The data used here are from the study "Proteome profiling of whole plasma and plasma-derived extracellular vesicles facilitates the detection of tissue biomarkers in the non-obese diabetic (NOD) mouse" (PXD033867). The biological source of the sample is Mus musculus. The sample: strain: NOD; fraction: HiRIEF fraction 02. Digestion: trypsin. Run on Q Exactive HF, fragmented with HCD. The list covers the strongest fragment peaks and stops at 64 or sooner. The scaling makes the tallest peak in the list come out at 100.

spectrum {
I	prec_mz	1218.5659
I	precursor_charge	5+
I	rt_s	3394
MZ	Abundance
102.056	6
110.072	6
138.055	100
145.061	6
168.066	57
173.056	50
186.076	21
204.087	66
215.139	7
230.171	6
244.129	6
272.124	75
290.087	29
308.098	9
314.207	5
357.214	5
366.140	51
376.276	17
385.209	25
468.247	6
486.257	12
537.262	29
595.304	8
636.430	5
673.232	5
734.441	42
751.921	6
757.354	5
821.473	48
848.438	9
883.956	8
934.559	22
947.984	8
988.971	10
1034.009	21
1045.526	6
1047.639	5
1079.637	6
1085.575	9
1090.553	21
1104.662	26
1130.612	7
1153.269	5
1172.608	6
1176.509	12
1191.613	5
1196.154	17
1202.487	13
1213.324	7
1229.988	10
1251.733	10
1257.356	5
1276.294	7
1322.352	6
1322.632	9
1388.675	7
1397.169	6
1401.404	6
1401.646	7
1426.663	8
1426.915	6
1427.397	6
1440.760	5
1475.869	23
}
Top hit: no peptide assigned